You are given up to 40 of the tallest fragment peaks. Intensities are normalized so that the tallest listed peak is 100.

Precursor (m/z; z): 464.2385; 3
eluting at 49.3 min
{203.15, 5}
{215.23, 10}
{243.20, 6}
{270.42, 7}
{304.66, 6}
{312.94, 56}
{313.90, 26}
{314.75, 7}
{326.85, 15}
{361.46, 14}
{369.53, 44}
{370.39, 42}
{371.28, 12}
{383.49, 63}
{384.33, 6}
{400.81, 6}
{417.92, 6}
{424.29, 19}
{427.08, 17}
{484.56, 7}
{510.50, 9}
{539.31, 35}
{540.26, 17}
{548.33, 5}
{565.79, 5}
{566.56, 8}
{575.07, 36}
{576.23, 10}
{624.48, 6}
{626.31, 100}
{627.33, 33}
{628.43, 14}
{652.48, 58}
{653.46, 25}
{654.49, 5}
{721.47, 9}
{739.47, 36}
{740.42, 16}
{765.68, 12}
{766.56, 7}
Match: ELKHSGSWPGHR
Assignment confidence: 60%
Measured neutral mass: 1389.694 Da
Fragment annotation: 215.23 is a(2), 243.20 is b(2), 326.85 is b(6)^2 or y(5)^2, 361.46 is b(7)-18^2 or y(6)-18^2, 575.07 is y(10)^2, 652.48 is y(5) or b(6), 721.47 is b(7)-18 or y(6)-18, 739.47 is y(6) or b(7)

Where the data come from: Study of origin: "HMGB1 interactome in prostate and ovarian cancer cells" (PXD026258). Species of origin: Homo sapiens. Sample details: strain: PC-3; material: cancer cells; treatment: anti-THOC5 immunoprecipitation. The proteins were cleaved with trypsin. Instrument and fragmentation method: LTQ Orbitrap Velos, CID. Low-resolution MS/MS; allow 0.5 m/z on fragment masses.